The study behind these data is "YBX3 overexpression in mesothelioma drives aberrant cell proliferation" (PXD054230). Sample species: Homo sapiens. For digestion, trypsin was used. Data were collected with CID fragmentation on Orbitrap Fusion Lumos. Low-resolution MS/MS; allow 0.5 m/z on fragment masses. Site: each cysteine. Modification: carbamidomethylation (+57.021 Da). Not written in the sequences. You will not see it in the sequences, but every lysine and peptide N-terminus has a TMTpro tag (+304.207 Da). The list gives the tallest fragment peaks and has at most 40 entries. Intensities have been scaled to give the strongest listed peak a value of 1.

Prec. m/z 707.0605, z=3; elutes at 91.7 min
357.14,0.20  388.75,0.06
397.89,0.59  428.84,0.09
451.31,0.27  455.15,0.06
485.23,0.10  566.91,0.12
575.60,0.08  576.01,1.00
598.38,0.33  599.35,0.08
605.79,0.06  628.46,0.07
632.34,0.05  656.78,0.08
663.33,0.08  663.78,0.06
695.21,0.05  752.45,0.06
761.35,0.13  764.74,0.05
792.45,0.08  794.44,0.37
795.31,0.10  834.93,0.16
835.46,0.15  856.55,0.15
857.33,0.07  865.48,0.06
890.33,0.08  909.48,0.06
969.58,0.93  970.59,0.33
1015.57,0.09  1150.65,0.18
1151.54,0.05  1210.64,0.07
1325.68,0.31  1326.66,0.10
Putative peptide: FFQELPGSDPVFK - 99%
Molecular formula: C89[13C]14H153N17[15N]4O26; Precursor error: -2.4 ppm; Share of listed intensity explained: 80%; Bonds covered: 6 of 12; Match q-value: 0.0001; Neutral mass: 2118.160 Da
Peak assignments: y8(2+) (576.01), b5 (969.58), y4(2+) (397.89), y4 (794.44), y2 (598.38), b5 M+1 (970.59), b9 (1325.68), y1 (451.31), y8 (1150.65), b12(2+) or y12(2+) (834.93), b4 (856.55), b11(2+) or y11(2+) (761.35), y8-18(2+) (566.91), b5(2+) (485.23), y4 M+1 (795.31), b9 M+1 (1326.66), b4(2+) (428.84), b9(2+) (663.33), b8 (1210.64), y5 (909.48), b8(2+) (605.79), y9(2+) (632.34), y8 M+1 (1151.54)